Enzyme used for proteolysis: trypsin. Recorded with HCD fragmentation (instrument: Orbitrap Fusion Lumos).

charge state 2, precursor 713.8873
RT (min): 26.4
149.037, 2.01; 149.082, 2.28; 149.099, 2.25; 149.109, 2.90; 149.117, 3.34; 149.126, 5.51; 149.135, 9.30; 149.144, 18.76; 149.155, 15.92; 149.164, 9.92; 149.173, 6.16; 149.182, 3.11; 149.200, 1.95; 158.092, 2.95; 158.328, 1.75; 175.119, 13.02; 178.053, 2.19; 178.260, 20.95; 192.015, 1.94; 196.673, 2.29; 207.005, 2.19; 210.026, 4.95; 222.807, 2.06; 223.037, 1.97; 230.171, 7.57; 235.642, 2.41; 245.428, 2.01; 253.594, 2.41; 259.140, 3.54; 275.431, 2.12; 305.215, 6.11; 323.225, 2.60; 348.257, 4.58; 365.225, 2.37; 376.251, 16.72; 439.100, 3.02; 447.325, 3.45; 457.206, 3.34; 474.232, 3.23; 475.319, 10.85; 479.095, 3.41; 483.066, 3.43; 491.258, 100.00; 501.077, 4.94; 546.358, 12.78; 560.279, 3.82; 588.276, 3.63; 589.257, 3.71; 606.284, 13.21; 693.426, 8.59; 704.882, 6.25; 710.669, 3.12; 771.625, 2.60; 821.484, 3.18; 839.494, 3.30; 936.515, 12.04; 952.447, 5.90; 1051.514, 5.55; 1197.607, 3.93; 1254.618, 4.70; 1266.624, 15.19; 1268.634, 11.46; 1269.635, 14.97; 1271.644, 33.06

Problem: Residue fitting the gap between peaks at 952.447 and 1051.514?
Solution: The residue matching the gap of 99.067 is valine (V), residue mass 99.068.

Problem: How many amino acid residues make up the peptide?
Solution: Its length is 10 residues.

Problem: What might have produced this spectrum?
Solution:
1. [TMTpro]-AVAFQN[Deamidated]SQTR [firm]

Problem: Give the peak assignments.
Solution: y(1)-NH3 158.092, y(1) 175.119, y(2)-NH3 259.140, cleaved tag 305.215, a(1) 348.257, b(1) 376.251, a(2) 447.325, y(4)-NH3 474.232, b(2) 475.319, y(4) 491.258, b(3) 546.358, y(5)-H2O 588.276, y(5)-NH3 589.257, y(5) 606.284, b(4) 693.426, precursor-H2O 2+ 704.882, b(5) 821.484, b(6) 936.515, y(8) 952.447, y(9) 1051.514

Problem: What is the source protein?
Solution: Cytochrome b-c1 complex subunit 2, mitochondrial (Uqcrc2, Q9DB77), residues 163 to 172.

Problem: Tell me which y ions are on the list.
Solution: y1, y4, y5, y8 and y9.